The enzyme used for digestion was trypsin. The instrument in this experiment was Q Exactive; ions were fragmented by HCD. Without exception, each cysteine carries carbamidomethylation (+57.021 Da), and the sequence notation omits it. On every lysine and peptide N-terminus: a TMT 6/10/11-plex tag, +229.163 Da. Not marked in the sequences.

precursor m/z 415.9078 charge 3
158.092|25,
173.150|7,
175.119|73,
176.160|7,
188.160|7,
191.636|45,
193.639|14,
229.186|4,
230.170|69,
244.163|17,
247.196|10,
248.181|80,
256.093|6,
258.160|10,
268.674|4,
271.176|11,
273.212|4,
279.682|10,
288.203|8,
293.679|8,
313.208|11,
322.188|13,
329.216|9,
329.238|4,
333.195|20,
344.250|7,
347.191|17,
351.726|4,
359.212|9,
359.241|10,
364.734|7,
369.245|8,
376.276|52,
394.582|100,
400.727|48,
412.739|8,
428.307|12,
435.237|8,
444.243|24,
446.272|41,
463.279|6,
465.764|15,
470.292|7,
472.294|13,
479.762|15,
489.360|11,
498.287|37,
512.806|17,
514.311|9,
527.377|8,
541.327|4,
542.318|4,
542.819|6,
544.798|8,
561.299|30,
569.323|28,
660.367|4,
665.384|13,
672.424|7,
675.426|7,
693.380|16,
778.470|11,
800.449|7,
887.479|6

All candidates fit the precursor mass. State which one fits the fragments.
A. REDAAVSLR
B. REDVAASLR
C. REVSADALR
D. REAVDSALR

D, i.e. REAVDSALR.

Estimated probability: 0.99
Annotated peaks: 158.092 (y1-NH3), 175.119 (y1), 193.639 (b1^2), 230.170 (tag ion), 258.160 (b2^2), 271.176 (y2-NH3), 288.203 (y2), 293.679 (b3^2), 359.241 (y3), 400.727 (b5^2), 435.237 (b6-H2O^2), 444.243 (b6^2), 446.272 (y4), 479.762 (b7^2), 498.287 (b2-NH3), 561.299 (y5), 569.323 (b3-NH3), 660.367 (y6), 800.449 (b5), 887.479 (b6)